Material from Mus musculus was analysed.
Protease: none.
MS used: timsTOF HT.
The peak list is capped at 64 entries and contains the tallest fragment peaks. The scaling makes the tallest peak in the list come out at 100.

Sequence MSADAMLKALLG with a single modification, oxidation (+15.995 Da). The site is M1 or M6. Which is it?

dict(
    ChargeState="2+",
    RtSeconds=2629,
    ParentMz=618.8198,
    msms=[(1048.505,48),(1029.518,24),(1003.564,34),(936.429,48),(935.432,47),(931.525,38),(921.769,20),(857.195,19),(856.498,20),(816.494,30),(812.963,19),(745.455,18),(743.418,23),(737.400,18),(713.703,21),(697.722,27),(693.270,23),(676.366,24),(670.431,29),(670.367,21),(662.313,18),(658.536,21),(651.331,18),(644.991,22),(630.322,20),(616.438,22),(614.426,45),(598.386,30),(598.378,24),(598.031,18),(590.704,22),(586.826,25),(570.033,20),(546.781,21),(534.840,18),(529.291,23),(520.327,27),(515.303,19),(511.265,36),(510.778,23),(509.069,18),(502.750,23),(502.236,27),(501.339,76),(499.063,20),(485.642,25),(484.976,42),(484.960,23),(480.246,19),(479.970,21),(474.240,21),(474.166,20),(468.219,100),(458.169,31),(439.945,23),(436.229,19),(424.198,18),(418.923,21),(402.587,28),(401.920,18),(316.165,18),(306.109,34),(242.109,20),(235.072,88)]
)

Site = M1; peptide = M[Oxidation]SADAMLKALLG. Agreement with b2 at 235.072, b3 at 306.109 and y9 at 931.525 is found for M1 but not for M6.

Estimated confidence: 0.99
Ion assignments: 468.219: b9^2; 235.072: b2; 501.339: y5; 1048.505: b10; 936.429: b9 iso1; 935.432: b9; 614.426: y6; 931.525: y9; 306.109: b3; 816.494: y8; 474.166: b5-H2O; 745.455: y7; 316.165: internal-AML